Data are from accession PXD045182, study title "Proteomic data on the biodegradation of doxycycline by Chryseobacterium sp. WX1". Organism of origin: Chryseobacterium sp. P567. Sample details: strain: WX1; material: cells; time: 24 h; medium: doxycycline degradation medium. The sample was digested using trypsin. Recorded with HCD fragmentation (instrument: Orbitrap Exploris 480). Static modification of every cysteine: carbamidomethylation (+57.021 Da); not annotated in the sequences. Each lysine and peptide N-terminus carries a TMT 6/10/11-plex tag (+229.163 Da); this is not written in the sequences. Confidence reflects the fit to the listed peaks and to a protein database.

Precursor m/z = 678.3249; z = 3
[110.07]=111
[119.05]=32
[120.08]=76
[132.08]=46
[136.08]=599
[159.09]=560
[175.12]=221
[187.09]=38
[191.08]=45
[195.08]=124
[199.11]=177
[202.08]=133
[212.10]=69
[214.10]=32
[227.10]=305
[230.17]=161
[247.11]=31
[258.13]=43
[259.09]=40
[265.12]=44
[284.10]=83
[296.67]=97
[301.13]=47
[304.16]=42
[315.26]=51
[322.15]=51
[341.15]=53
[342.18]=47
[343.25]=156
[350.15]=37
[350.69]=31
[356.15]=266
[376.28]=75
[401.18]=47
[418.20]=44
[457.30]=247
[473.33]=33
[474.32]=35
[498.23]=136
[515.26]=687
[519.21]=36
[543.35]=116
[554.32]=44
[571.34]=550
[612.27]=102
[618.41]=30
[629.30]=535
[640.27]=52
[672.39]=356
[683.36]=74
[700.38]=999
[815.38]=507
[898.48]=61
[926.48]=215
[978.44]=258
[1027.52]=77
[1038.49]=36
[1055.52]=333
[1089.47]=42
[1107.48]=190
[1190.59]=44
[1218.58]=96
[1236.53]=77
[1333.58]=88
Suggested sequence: LNNEPEEYWNPNER
Probability correct: 50%
Alternatives: INNEPEEYWNPNER 50%
Leucine and isoleucine cannot be told apart here.
Interpreted peaks for the first candidate: 136.08: imm(Y); 159.09: imm(W); 175.12: y1; 199.11: int(EP-CO); 212.10: int(NP); 227.10: int(EP); 230.17: whole tag; 258.13: y4²⁺; 259.09: int(EE); 301.13: int(WN); 304.16: y2; 315.26: a1; 322.15: int(YW-CO); 341.15: int(NEP); 343.25: b1; 350.15: int(YW); 356.15: int(EPE); 401.18: y3-NH3; 418.20: y3; 457.30: b2; 498.23: y4-NH3; 515.26: y4; 519.21: int(PEEY); 543.35: a3; 554.32: b3-NH3; 571.34: b3; 612.27: y5-NH3; 629.30: y5; 672.39: a4; 683.36: b4-NH3; 700.38: b4; 815.38: y6; 898.48: a6; 926.48: b6; 978.44: y7; 1027.52: a7; 1038.49: b7-NH3; 1055.52: b7; 1089.47: y8-H2O; 1107.48: y8; 1190.59: a8; 1218.58: b8; 1236.53: y9; 1333.58: y10